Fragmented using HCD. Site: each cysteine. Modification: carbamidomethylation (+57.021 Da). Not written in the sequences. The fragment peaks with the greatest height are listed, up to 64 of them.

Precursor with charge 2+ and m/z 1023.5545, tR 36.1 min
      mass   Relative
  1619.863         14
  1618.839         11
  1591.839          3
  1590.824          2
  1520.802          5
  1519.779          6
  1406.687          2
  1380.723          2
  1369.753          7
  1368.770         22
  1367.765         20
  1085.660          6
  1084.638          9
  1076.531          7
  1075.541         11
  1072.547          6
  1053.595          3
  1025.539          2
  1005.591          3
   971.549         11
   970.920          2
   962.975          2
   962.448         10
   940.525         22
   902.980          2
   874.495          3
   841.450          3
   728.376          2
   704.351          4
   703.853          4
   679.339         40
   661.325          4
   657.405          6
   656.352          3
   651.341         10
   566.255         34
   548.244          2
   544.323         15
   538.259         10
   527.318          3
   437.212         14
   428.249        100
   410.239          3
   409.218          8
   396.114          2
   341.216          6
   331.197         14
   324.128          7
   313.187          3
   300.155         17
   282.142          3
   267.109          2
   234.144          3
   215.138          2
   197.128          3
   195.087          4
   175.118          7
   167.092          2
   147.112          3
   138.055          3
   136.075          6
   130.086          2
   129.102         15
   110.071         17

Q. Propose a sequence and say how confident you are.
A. LEGHELPADLPPHLVPPSK [confident, 99%]

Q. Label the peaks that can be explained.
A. 110.071 H immonium, 129.102 y1-H2O, 130.086 y1-NH3, 147.112 y1, 167.092 int. GH-CO, 195.087 int. GH, 197.128 int. VP, 215.138 a2, 234.144 y2, 267.109 int. HE, 282.142 b3-H2O, 300.155 b3, 313.187 y3-H2O, 324.128 int. EGH, 331.197 y3, 409.218 a4, 410.239 y4-H2O, 428.249 y4, 437.212 b4, 527.318 y5, 538.259 a5, 544.323 int. PPHLV, 548.244 b5-H2O, 566.255 b5, 651.341 a6, 661.325 b6-H2O, 679.339 b6, 703.853 b13(2+), 704.351 b13(2+) M+1, 874.495 y8, 962.448 b9, 971.549 y9, 1075.541 b10, 1084.638 y10, 1367.765 y13, 1368.770 y13 M+1, 1406.687 b13, 1519.779 b14, 1618.839 b15

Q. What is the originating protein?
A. EH domain-containing protein 1 (EHD1, Q9H4M9), residues 512 to 530.